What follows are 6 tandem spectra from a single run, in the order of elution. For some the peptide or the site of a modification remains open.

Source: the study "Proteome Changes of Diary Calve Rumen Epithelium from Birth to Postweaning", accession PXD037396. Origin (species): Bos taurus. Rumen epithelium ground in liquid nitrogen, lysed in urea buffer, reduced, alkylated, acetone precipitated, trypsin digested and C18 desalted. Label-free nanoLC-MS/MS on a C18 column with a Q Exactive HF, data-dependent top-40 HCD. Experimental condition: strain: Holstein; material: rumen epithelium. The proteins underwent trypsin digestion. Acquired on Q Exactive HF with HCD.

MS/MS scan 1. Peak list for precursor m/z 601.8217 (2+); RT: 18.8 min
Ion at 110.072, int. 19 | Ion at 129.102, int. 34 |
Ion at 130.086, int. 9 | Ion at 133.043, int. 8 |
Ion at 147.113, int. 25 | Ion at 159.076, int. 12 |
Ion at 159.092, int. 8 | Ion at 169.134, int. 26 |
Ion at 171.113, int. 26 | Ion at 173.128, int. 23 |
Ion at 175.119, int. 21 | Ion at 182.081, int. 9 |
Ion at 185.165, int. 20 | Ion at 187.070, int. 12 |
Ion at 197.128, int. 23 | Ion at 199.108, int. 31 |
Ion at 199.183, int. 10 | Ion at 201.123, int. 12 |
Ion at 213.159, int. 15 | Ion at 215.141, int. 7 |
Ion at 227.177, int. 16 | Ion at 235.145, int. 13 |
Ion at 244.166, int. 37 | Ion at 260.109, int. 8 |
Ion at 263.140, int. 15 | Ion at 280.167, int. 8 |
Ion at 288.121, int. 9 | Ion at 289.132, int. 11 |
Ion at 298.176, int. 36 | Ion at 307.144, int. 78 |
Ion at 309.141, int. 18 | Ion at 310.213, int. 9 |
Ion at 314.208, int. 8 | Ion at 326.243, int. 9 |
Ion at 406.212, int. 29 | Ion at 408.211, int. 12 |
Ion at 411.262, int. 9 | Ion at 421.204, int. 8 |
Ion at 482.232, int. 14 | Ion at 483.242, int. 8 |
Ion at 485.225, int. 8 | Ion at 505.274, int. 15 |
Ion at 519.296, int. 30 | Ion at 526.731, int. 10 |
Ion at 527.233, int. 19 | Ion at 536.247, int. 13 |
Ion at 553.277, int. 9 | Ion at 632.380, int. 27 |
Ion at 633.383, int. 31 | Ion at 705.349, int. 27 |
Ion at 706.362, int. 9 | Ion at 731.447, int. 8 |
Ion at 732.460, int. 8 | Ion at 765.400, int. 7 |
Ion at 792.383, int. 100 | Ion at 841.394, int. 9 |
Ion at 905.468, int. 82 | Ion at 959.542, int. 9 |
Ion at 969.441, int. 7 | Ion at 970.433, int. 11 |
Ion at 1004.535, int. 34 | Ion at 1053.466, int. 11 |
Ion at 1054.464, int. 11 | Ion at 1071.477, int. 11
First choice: TPVLSAEASTAR
Estimated confidence: 0.99
Competing matches: -
Chemical formula: C50H87N15O19; Mass error: -1.2 ppm; Order not fixed by the main ion series: T1-P2, A6-E7, A8-A11
Fragment ions:
mz,ion
175.119,y1
505.274,y5
705.349,y7
792.383,y8
905.468,y9
1004.535,y10
199.108,b2
298.176,b3
411.262,b4
280.167,b3-18
171.113,a2
288.121,int. SAE
310.213,int. PVL
Another precursor seems to contribute: KSEHATEGETVILVC(+57.02)K, charge 3, m/z 600.98; its peaks: y1 147.113, y2 307.144, y3 406.212, b4 482.232, y4 519.296, b5 553.277, y5 632.380, y6 731.447

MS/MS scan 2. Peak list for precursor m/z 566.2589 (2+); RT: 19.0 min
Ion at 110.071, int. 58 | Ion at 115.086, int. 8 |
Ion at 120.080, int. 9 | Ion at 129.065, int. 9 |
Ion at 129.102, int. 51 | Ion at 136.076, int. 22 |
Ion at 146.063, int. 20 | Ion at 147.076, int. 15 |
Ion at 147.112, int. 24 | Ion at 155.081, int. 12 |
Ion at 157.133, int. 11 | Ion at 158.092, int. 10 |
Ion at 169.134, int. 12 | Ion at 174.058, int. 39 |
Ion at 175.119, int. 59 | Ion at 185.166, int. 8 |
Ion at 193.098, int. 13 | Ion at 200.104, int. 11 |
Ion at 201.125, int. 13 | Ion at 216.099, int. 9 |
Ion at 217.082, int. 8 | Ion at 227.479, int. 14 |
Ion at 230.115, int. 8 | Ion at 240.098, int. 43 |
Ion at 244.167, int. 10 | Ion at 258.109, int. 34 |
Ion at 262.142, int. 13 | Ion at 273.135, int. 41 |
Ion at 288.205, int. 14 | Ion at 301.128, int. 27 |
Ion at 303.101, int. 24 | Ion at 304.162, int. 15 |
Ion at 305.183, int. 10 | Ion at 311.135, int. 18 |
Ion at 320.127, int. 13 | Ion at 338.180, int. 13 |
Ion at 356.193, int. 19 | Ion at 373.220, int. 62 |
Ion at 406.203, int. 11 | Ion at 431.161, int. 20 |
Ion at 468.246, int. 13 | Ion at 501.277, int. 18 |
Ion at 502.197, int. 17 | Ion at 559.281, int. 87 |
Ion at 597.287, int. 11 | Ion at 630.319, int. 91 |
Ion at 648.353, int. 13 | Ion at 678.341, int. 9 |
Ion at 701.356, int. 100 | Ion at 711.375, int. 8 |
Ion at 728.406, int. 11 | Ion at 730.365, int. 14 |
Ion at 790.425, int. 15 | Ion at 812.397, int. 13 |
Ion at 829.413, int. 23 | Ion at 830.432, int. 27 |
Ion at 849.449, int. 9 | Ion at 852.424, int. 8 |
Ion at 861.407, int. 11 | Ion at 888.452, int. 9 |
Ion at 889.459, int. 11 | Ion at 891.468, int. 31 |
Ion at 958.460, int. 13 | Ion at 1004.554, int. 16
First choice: (+42.01)-MEQAAGEPTR
Estimated confidence: 0.99
Competing matches: -
Chemical formula: C45H74N14O18S; Mass error: +0.6 ppm; Order not fixed by the main ion series: G6-E7, P8-T9
Fragment ions:
mz,ion
175.119,y1
373.220,y3
559.281,y5
630.319,y6
701.356,y7
829.413,y8
958.460,y9
174.058,b1
303.101,b2
431.161,b3
502.197,b4
158.092,y1-17
356.193,y3-17
812.397,y8-17
406.203,y8-18^2
146.063,a1
129.065,int. AG
200.104,int. QA
230.115,int. EQ-28
240.098,int. EQ-18
258.109,int. EQ
Another precursor seems to contribute: KLYNIAAPSR, charge 2, m/z 566.83; its peaks: y5 501.277, y7 728.406, y8 891.468, y9 1004.554

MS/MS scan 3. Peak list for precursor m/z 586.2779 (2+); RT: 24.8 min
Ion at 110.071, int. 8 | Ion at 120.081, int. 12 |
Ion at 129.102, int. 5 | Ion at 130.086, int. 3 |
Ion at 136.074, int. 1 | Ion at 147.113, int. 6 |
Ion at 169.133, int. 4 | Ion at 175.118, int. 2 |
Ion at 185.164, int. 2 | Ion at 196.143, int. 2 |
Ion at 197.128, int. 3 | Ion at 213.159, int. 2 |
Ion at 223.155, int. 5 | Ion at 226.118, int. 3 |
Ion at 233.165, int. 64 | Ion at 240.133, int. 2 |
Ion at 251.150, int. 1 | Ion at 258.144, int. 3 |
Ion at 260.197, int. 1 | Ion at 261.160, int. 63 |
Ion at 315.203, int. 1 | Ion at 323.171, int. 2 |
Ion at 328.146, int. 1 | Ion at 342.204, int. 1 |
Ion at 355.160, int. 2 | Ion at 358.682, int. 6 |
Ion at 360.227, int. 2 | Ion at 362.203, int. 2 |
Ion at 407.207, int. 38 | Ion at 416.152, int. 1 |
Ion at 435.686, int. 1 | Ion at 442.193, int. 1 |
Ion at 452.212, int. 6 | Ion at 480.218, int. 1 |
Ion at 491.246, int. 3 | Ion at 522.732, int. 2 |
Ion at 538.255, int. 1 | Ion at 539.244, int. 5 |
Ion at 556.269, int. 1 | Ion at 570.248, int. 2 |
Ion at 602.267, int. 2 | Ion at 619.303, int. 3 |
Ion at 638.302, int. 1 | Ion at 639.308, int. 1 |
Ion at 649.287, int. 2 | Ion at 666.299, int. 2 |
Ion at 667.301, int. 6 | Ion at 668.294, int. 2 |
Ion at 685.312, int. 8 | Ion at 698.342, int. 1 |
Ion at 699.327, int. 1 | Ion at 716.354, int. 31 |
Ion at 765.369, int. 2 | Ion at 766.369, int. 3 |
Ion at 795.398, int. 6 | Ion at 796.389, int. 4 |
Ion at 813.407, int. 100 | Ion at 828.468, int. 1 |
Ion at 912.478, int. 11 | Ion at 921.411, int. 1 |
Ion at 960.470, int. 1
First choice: HINDWVMEK
Estimated confidence: 0.90
Competing matches: -
Chemical formula: C52H78N14O15S; Mass error: -6.8 ppm; Order not fixed by the main ion series: H1-I2, N3-D4, M7-E8
Fragment ions:
mz,ion
147.113,y1
921.411,y7
251.150,b2
480.218,b4
666.299,b5
765.369,b6
129.102,y1-18
130.086,y1-17
258.144,y2-18
223.155,a2
638.302,a5
110.071,imm H

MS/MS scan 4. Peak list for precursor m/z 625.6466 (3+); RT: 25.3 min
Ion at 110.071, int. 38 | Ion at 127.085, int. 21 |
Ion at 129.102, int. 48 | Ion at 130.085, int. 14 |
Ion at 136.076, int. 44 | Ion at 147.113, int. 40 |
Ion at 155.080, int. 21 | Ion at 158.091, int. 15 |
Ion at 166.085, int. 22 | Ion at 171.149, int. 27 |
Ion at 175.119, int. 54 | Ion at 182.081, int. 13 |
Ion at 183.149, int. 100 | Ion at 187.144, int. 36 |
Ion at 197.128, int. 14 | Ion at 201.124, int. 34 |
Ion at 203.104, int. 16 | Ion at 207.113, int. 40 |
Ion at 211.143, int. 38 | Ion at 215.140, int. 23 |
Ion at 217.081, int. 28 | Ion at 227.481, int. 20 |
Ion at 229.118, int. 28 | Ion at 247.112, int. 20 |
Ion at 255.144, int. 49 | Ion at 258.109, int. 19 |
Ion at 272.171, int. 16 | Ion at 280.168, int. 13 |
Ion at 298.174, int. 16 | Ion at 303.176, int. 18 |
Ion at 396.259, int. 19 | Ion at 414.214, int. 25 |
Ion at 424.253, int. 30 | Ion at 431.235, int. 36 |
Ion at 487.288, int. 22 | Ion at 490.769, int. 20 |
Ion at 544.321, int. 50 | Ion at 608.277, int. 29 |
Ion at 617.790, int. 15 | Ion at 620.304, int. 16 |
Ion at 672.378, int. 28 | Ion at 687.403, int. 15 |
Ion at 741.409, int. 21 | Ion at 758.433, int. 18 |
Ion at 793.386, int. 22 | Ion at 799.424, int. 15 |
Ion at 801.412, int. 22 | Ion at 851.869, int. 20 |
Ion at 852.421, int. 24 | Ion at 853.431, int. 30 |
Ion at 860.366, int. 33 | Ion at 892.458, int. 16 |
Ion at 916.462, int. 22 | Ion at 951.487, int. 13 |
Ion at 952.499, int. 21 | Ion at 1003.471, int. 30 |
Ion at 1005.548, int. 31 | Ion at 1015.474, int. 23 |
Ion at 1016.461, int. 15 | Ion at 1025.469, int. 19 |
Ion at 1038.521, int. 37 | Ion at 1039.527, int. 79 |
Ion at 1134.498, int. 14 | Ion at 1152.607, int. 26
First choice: LKEELQMSDEQLQQR
Estimated confidence: 0.99
Competing matches: -
Chemical formula: C77H131N23O29S; Mass error: -1.3 ppm; Order not fixed by the main ion series: L1-Q6
Fragment ions:
mz,ion
175.119,y1
303.176,y2
431.235,y3
544.321,y4
672.378,y5
801.412,y6
916.462,y7
1003.471,y8
1134.498,y9
741.409,b6
158.091,y1-17
414.214,y3-17
298.174,b5-18^2

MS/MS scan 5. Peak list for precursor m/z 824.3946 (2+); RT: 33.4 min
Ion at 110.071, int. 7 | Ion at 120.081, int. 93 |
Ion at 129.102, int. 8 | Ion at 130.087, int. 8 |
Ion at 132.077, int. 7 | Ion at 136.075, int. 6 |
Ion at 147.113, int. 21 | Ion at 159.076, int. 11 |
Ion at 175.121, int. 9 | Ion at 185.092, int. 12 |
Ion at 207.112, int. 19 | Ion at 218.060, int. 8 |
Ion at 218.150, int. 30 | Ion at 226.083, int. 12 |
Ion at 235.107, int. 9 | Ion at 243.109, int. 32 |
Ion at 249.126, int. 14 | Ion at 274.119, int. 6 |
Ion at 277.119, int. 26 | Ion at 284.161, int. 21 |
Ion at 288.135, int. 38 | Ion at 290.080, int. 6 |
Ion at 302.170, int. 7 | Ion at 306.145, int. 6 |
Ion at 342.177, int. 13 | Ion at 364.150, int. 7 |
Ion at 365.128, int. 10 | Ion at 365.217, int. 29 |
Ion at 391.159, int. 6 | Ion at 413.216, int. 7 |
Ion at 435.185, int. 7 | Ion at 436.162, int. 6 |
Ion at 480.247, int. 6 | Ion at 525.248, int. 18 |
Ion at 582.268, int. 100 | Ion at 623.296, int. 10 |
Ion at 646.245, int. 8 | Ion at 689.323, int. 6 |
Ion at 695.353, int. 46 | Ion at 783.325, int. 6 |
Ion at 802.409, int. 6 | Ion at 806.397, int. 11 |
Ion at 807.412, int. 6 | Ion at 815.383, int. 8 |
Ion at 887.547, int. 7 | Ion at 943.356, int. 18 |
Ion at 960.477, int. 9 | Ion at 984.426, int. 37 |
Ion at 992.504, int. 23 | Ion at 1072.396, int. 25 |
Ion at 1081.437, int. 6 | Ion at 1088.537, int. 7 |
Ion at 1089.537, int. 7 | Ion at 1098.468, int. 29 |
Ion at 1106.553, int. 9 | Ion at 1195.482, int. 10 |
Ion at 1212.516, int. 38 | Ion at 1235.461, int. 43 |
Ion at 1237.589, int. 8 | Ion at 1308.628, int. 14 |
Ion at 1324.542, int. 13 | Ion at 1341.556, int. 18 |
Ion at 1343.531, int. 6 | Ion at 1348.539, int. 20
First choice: QC(+57.02)ASLQSAIADAEQR
Estimated confidence: 0.70
Competing matches: KLPNDSGDLEMTEAK (0.05)
Fragment ions under the best match:
mz,ion
175.121,y1
689.323,y6
802.409,y7
960.477,y9
1088.537,y10
815.383,precursor-18^2
1089.537,y10+i
Another precursor seems to contribute: ASFENNC(+57.02)EIGC(+57.02)FAK, charge 2, m/z 823.85; its peaks: y1 147.113, b2 159.076, y2 218.150, b3 306.145, y3 365.217, y4 525.248, y5 582.268, y6 695.353, y8 984.426, y9 1098.468, y10 1212.516, y11 1341.556

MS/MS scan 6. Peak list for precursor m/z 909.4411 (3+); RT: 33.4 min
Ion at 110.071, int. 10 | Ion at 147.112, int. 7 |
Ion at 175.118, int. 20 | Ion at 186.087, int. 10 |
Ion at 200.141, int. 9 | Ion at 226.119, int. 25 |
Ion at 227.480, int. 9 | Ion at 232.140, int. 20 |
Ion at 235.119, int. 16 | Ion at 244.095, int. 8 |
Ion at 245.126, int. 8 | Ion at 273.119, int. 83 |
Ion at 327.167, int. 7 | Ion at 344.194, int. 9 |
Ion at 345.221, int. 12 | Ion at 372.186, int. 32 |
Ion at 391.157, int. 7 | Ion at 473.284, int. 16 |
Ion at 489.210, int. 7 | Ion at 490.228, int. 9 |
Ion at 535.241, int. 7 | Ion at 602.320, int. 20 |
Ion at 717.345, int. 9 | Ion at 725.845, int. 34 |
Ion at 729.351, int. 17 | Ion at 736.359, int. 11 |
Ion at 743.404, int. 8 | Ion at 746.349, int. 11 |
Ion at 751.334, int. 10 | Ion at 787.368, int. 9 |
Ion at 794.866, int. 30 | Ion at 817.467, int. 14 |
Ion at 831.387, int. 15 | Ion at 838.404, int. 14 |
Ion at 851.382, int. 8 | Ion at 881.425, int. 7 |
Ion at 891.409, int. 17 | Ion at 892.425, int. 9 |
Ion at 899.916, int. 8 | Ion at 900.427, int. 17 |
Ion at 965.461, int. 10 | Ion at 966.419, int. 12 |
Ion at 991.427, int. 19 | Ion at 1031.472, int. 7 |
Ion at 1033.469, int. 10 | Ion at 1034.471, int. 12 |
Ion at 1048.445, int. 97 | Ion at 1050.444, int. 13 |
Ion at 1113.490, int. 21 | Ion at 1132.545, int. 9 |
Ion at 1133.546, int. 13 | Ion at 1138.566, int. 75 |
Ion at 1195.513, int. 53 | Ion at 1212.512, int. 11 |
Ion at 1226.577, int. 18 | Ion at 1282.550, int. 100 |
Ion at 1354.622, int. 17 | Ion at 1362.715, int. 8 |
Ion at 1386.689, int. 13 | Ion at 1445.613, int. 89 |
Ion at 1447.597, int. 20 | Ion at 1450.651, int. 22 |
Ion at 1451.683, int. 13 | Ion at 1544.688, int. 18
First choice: RVPVSQPGMADPHQLFDDTSSAQSR
Estimated confidence: 0.90
Competing matches: -
Chemical formula: C114H180N36O40S; Mass error: +5.0 ppm; Order not fixed by the main ion series: R1-D11, T19-S21, A22-S24
Fragment ions:
mz,ion
175.118,y1
736.359,y7
851.382,y8
966.419,y9
1113.490,y10
1226.577,y11
1354.622,y12
746.349,y13^2
794.866,y14^2
1138.566,b11
1133.546,b21^2
245.126,y2-17
110.071,imm H
Another precursor seems to contribute: SGQVYSFGC(+57.02)NDEGALGR, charge 2, m/z 908.90; its peaks: y2 232.140, b3 273.119, b4 372.186, y5 473.284, y9 991.427, y10 1048.445, y11 1195.513, y12 1282.550, y13 1445.613, y14 1544.688